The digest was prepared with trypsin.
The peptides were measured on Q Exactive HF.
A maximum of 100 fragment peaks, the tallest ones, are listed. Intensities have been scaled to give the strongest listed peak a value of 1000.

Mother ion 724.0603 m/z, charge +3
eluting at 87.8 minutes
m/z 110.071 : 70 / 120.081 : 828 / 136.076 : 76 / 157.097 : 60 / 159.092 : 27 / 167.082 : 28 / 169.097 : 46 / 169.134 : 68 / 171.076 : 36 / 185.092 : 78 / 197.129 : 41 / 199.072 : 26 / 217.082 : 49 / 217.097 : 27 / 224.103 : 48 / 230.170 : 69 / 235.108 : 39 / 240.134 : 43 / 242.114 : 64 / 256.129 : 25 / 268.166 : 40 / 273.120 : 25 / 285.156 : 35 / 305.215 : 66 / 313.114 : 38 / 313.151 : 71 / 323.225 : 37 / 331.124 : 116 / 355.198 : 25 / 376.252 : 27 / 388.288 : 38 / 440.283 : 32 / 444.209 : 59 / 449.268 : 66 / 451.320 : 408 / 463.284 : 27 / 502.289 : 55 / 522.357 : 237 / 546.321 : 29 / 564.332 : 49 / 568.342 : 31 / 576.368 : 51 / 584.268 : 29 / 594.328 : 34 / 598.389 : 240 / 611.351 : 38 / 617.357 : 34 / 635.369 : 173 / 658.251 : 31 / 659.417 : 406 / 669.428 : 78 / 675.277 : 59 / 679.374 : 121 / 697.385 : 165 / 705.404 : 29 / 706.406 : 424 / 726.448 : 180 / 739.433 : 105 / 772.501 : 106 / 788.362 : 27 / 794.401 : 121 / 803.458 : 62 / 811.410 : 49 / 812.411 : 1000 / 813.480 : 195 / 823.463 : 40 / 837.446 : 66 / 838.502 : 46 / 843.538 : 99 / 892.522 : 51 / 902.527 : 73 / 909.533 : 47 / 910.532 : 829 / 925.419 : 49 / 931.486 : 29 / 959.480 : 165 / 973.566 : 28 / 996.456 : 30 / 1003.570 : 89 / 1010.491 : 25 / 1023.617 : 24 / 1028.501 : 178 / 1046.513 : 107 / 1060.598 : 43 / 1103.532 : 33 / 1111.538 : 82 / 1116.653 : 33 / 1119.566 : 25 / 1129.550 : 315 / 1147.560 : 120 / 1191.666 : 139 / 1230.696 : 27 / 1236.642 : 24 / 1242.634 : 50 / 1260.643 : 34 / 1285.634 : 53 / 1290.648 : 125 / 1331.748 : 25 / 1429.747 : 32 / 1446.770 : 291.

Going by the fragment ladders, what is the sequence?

Precursor m/z 724.0603, charge 3+, neutral mass 2169.159 Da.

y series, read from the C-terminus, starting from water plus a proton (19.018):
y1 451.320: +432.302 = K(+304.21)
y2 598.389: +147.069 = F
y3 669.428: +71.039 = A
y4 726.448: +57.020 = G
y5 813.480: +87.032 = S
y6 910.532: +97.052 = P
y7 1023.617: +113.085 = L/I
What remains between the final y ion and the whole peptide (MH+)? 1146.55 = a gap (residues unknown)

b ions read from the N-terminal end; the starting point is a proton (1.007):
b2 449.268: +448.261 = perhaps G + S, after taking off the terminal +304.21 (order unknown)
b4 697.385: +248.117 = perhaps F + T (order unknown)
b5 812.411: +115.026 = D
b6 959.480: +147.069 = F
b7 1046.513: +87.033 = S
b8 1147.560: +101.047 = T
b9 1260.643: +113.083 = L/I

Partial sequence: <448.261><248.117>DFSTLPSGAFK[TMTpro]. Leu and Ile weigh the same, so both are written L.

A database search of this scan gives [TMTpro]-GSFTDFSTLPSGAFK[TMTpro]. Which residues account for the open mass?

[TMTpro]-GS weighs 448.261, for the gap of 448.261.
FT weighs 248.116, for the gap of 248.117.
Calculated mass 2169.160 Da; observed 2169.159 Da.

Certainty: 0.99
Fragment matches: 120.081 [Imm-F] | 157.097 [int. PS-CO] | 167.082 [int. PS-H2O] | 185.092 [int. PS] | 199.072 [int. TD-H2O] | 217.082 [int. TD] | 217.097 [int. SF-H2O] | 224.103 [int. PSG-H2O] | 235.108 [int. SF] | 242.114 [int. PSG] | 305.215 [tag ion] | 313.151 [int. PSGA] | 355.198 [int. LPSG] | 449.268 [b2] | 451.320 [y1] | 568.342 [a3] | 598.389 [y2] | 669.428 [y3] | 679.374 [b4-H2O] | 697.385 [b4] | 726.448 [y4] | 794.401 [b5-H2O] | 812.411 [b5] | 813.480 [y5] | 892.522 [y6-H2O] | 910.532 [y6] | 931.486 [a6] | 959.480 [b6] | 1023.617 [y7] | 1028.501 [b7-H2O] | 1046.513 [b7] | 1119.566 [a8] | 1129.550 [b8-H2O] | 1147.560 [b8] | 1242.634 [b9-H2O] | 1260.643 [b9]